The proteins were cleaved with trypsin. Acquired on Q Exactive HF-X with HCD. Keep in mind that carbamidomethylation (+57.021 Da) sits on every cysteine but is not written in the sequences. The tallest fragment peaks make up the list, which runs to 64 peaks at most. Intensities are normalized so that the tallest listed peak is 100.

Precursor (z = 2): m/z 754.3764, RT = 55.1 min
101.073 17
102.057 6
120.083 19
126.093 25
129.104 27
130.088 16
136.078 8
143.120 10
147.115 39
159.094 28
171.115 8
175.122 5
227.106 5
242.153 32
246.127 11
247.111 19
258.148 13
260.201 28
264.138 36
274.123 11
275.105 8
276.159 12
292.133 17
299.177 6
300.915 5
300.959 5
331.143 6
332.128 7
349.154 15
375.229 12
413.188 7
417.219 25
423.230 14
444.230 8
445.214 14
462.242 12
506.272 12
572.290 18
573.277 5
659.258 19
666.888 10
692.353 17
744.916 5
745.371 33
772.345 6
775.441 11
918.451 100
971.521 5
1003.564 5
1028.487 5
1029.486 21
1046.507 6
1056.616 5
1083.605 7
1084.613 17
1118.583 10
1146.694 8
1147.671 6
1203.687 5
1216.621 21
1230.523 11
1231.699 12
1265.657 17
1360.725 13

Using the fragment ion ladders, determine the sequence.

For precursor m/z 754.3764 and charge 2+: neutral mass 1506.738 Da.

The y series goes from the C-terminus, and its starting value is water plus a proton (19.018):
y1 147.115: +128.097 = K
y2 260.201: +113.086 = L/I
y3 375.229: +115.028 = D
y4 506.272: +131.043 = M
y5 692.353: +186.081 = W
y7 918.451: +226.098 = a gap consistent with E + P
y8 1046.507: +128.056 = Q
y10 1216.621: +170.114 = a gap consistent with A + V, or G + L/I
Last y -> MH+ (whole peptide): 291.12 = a gap consistent with Q + Y

b ladder, read from the N-terminal end, beginning with a proton (1.007):
b2 292.133: +291.126 = a gap consistent with Q + Y
b3 349.154: +57.021 = G
b4 462.242: +113.088 = L/I

Putting the steps together: <291.126>GLQ<226.098>WMDLK. This is not a full sequence. I and L are not distinguished.

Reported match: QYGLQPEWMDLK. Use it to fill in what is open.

QY accounts for the 291.126 gap (calc. 291.122).
PE accounts for the 226.098 gap (calc. 226.095).
The peptide's calculated mass is 1506.718 Da.

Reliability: 99%
Marked peaks: 101.073: a1, 102.057: imm E, 129.104: y1-H2O, 130.088: y1-NH3, 136.078: imm Y, 143.120: GL-CO internal, 147.115: y1, 159.094: imm W, 171.115: GL internal, 227.106: PE internal, 242.153: LQ internal, 260.201: y2, 264.138: a2, 274.123: b2-H2O, 275.105: b2-NH3, 292.133: b2, 299.177: GLQ internal, 331.143: b3-H2O, 332.128: b3-NH3, 349.154: b3, 375.229: y3, 413.188: PEW internal, 444.230: b4-H2O, 445.214: b4-NH3, 462.242: b4, 506.272: y4, 572.290: b5-H2O, 573.277: b5-NH3, 659.258: PEWMD internal, 692.353: y5, 745.371: prec-H2O^2, 772.345: PEWMDL internal, 918.451: y7, 1029.486: y8-NH3, 1046.507: y8, 1216.621: y10